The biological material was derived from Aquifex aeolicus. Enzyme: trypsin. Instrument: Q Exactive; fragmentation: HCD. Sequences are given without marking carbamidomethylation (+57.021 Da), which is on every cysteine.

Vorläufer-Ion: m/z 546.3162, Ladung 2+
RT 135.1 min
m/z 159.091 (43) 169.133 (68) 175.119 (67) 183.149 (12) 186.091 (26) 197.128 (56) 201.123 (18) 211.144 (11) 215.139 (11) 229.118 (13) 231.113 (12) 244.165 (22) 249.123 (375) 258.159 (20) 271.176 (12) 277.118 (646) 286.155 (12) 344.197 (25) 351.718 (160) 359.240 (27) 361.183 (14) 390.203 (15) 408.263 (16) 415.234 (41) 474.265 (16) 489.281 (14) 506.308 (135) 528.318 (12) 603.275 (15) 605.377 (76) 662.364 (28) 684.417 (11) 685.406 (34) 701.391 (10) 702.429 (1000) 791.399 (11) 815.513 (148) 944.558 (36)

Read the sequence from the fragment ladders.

Neutral precursor mass: 1090.618 Da, from m/z 546.3162 at charge 2+.

y fragments, read from the C-terminus, starting with one water and one proton (19.018):
y1 175.119: +156.101 = R
y3 359.240: +184.121 = a gap (could be A + L/I, in either order)
y4 506.308: +147.068 = F
y5 605.377: +99.069 = V
y6 702.429: +97.052 = P
y7 815.513: +113.084 = L/I
y8 944.558: +129.045 = E
Remaining mass between the last y ion and MH+: 147.07 = F

b series, reading in from the N-terminus, initial value a proton (1.007):
b2 277.118: +276.111 = a gap (could be E + F, in either order)
b3 390.203: +113.085 = L/I

Partial sequence: FELPVF[gap 184.121]R. Leu and Ile weigh the same, so both are written L.

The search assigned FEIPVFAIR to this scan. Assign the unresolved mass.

184.121 Da is AI, whose residues add up to 184.121.
Its calculated mass is 1090.618 Da, and the precursor gives 1090.618.

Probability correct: 99%
Fragment ions: 702.429 [y6]; 277.118 [b2]; 249.123 [a2]; 351.718 [y6²⁺]; 815.513 [y7]; 506.308 [y4]; 605.377 [y5]; 169.133 [internal PV-CO]; 175.119 [y1]; 197.128 [internal PV]; 415.234 [internal PVFA]; 944.558 [y8]; 685.406 [y6-NH3]; 359.240 [y3]; 344.197 [internal PVF]; 408.263 [y7²⁺]; 390.203 [b3]; 489.281 [y4-NH3]; 528.318 [internal PVFAI]; 183.149 [internal IP-CO]; 271.176 [y2-NH3]; 211.144 [internal IP]